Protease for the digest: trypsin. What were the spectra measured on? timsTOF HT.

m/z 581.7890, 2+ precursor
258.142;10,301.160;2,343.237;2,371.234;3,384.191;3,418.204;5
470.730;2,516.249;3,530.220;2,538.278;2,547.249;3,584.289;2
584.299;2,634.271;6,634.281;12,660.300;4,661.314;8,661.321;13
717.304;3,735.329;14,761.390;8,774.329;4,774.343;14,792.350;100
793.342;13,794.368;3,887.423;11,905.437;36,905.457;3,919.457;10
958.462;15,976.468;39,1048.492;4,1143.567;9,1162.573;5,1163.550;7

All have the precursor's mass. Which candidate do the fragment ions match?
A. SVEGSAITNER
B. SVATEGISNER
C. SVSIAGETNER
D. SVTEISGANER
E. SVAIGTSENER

E, that is, SVAIGTSENER.

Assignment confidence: near certain
Annotated peaks:
- 418.20: y3
- 547.25: y4
- 634.28: y5
- 735.33: y6
- 792.35: y7
- 905.44: y8
- 976.47: y9
- 538.28: y10++
- 258.14: b3
- 371.23: b4
- 530.22: y4-NH3
- 717.30: y6-H2O
- 774.34: y7-H2O
- 887.42: y8-H2O
- 958.46: y9-H2O
- 343.24: a4
- 1162.57: prec